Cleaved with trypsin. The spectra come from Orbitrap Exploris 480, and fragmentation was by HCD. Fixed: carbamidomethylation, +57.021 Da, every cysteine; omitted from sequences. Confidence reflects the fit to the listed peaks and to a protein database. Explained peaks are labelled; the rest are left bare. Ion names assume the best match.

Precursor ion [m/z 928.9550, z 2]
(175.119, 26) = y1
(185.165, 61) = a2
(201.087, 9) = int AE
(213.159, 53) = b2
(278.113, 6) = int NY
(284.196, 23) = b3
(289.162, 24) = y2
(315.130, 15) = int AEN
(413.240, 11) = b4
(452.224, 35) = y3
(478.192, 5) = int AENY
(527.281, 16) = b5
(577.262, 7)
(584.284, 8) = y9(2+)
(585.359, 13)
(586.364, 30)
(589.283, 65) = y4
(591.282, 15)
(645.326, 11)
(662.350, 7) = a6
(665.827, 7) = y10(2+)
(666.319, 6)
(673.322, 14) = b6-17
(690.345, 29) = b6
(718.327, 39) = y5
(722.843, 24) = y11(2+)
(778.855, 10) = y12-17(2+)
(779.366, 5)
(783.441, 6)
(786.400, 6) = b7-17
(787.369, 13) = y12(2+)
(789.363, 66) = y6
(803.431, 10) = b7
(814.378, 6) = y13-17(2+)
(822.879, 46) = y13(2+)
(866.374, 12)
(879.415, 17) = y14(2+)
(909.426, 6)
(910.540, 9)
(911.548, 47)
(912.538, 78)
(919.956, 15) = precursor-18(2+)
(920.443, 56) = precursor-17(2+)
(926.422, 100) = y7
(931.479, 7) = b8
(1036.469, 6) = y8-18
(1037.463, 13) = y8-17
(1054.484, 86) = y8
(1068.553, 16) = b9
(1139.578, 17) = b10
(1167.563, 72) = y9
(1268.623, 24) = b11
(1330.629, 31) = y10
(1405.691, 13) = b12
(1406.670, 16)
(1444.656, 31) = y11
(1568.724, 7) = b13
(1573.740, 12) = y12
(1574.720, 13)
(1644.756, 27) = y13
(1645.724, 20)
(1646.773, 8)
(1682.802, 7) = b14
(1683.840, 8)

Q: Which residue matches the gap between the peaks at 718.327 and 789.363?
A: The distance between the peaks is 71.036, which fits the residue mass of alanine (A), 71.037.

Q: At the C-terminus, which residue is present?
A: Arginine, R.

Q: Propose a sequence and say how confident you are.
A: VIAENYLQHAEHYNR
Est. probability: 99%

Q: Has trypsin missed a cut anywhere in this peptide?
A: The peptide contains none.

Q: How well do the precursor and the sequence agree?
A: From the calculated m/z, 928.9555, an error of -0.6 ppm follows.

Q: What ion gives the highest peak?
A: That's y7 at m/z 926.422, in other words the last 7 residues (HAEHYNR), charge 1+.